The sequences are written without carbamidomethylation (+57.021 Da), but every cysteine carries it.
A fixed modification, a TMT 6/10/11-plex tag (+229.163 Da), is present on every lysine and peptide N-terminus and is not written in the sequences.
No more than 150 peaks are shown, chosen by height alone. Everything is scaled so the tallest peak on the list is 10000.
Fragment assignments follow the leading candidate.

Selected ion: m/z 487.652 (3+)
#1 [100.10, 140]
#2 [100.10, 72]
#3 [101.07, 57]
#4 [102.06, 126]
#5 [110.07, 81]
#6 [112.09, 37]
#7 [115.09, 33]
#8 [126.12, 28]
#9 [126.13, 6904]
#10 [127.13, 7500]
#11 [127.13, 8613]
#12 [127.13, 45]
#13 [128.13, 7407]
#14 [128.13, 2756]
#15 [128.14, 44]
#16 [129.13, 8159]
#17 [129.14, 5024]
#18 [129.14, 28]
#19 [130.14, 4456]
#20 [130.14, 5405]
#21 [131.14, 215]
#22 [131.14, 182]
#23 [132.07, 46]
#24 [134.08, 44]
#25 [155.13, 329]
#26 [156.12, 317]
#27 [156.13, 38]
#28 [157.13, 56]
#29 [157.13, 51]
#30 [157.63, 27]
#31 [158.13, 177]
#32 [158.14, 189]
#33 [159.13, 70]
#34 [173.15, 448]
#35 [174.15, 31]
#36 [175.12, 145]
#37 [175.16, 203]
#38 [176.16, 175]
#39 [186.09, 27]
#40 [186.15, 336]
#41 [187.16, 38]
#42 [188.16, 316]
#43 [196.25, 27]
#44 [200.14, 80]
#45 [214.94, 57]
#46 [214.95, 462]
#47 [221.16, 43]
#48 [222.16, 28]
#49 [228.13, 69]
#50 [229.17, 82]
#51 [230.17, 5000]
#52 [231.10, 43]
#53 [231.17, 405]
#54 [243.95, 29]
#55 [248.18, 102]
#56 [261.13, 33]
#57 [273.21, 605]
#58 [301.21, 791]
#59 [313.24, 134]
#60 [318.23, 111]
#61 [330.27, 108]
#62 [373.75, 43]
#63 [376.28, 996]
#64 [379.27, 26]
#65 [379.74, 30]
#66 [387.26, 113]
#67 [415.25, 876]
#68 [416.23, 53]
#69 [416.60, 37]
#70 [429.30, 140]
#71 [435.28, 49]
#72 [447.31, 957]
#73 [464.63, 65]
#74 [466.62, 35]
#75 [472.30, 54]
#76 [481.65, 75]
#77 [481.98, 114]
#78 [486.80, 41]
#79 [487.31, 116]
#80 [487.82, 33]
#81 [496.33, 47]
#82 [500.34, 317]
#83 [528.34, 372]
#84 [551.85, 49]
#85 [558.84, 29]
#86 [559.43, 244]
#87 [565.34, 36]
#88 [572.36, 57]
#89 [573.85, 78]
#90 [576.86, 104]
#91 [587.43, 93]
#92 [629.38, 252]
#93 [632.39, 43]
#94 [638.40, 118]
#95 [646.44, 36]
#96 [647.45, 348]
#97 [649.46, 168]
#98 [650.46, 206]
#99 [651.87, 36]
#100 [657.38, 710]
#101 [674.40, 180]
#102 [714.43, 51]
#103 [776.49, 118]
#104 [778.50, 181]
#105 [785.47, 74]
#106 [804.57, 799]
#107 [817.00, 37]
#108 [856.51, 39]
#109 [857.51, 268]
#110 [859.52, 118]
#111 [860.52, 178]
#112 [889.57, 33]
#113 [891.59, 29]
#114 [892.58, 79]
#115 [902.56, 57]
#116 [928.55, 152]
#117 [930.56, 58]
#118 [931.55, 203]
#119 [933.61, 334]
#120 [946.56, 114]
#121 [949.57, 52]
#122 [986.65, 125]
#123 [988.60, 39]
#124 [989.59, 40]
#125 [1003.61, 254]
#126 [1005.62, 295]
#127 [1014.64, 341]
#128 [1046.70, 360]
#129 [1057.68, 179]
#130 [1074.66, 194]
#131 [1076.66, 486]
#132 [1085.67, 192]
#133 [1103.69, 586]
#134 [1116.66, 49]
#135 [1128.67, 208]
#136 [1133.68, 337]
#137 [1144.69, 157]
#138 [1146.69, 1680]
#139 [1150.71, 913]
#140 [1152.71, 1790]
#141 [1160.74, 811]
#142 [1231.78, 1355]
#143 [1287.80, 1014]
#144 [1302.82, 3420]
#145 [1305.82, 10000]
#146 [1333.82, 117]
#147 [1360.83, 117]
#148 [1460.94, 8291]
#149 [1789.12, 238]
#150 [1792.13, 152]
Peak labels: 102.06 (immonium E); 126.12 (reporter ion); 126.13 (reporter ion); 127.13 (reporter ion); 127.13 (reporter ion); 127.13 (reporter ion); 128.13 (reporter ion); 128.13 (reporter ion); 128.14 (reporter ion); 129.13 (reporter ion); 129.14 (reporter ion); 129.14 (reporter ion); 130.14 (reporter ion); 130.14 (reporter ion); 131.14 (reporter ion); 131.14 (reporter ion); 230.17 (whole tag); 231.17 (whole tag+i); 273.21 (a1); 301.21 (b1); 376.28 (y1); 387.26 (a2); 415.25 (b2); 429.30 (y2-H2O); 447.31 (y2); 481.65 (parent-H2O^3); 481.98 (parent-NH3^3); 500.34 (a3); 528.34 (b3); 572.36 (y6-NH3^2); 629.38 (a4); 657.38 (b4); 804.57 (y3); 933.61 (y4); 986.65 (a5); 1014.64 (b5); 1046.70 (y5); 1057.68 (a6); 1085.67 (b6); 1160.74 (y6); 1460.94 (parent)
Possible peptides:
- ANLEKAK | very strong
Modified residues: only the fixed ones | Elemental formula: C57[13C]12H120N13[15N]3O17 | Bonds covered: 6 of 6 | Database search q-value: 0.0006

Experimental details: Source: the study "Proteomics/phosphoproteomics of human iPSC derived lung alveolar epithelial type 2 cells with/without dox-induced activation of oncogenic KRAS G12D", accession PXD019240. This one is from Homo sapiens. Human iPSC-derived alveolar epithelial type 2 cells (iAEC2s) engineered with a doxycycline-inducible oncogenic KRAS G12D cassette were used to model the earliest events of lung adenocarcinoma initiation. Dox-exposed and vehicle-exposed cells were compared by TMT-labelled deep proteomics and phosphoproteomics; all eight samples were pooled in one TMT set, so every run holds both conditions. The sample: strain: iPSC line with NKX2-1 GFP and SFTPC tdTomato reporters; material: iPSC-derived alveolar epithelial type 2 cells; genotype: doxycycline-inducible KRAS G12D in AAVS1; extract: whole proteome; tmt mix: doxycycline vs vehicle. The sample was digested using trypsin. The experiment used Q Exactive HF-X as its mass spectrometer. Where isotope peaks gave a fragment's charge, it was converted to its singly charged m/z.